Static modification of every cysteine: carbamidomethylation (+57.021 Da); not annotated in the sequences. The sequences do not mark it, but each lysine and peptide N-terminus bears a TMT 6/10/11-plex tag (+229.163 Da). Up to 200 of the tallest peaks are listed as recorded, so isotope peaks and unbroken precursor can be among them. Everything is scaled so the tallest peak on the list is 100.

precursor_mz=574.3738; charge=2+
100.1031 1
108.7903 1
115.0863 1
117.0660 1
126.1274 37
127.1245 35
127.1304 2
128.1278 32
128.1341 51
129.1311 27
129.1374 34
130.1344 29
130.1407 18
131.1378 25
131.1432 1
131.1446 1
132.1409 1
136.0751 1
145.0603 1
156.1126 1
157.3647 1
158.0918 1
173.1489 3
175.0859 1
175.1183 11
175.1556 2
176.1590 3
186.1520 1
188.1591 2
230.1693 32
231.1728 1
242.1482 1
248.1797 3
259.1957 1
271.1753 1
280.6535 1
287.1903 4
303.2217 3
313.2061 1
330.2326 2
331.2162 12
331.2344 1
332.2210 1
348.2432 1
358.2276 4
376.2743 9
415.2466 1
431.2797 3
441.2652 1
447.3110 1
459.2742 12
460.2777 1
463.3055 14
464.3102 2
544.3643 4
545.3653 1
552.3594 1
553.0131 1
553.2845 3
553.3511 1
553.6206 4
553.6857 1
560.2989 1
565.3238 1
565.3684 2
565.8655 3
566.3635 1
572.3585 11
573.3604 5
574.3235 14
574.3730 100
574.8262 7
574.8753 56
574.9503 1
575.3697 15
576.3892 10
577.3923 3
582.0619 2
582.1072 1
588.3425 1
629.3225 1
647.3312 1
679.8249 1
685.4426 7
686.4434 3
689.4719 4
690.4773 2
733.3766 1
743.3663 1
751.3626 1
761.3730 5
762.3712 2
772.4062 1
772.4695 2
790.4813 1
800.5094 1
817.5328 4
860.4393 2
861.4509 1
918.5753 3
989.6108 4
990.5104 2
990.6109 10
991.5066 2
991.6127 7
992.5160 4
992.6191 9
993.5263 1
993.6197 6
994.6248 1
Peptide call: GATLLSK - 0.99
Share of listed intensity explained: 77%
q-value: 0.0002
From protein: Family with sequence similarity 47, member E (Fam47e, D3YWC7)
Organism: Mus musculus
Order not fixed by the main ion series: none
Matched peaks:
126.1274 → reporter
127.1245 → reporter
127.1304 → reporter
128.1278 → reporter
128.1341 → reporter
129.1311 → reporter
129.1374 → reporter
130.1344 → reporter
130.1407 → reporter
131.1378 → reporter
131.1432 → reporter
131.1446 → reporter
132.1409 → reporter iso1
230.1693 → whole tag
231.1728 → whole tag iso1
259.1957 → a1+
287.1903 → b1+
330.2326 → a2+
331.2344 → a2+ iso1
358.2276 → b2+
376.2743 → y1+
431.2797 → y6++
441.2652 → b3-H2O+
459.2742 → b3+
460.2777 → b3+ iso1
463.3055 → y2+
464.3102 → y2+ iso1
544.3643 → a4+
545.3653 → a4+ iso1
565.3684 → p-H2O++
565.8655 → p-NH3++
566.3635 → p-NH3++ iso1
572.3585 → b4+
573.3604 → b4+ iso1
574.3730 → p++
574.8753 → p++ iso1
576.3892 → y3+
577.3923 → y3+ iso1
685.4426 → b5+
686.4434 → b5+ iso1
689.4719 → y4+
690.4773 → y4+ iso1
772.4695 → b6+

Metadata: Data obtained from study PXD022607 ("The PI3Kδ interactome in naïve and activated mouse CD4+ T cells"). The sample is from Mus musculus. Conditions of this sample: material: CD4+ T cell blasts; extract: streptavidin affinity purification; mixed: p110δ-AviTag vs control pull-down, unstimulated vs TCR-stimulated. Protease used: trypsin. Note that the data were acquired on Q Exactive Plus with HCD fragmentation.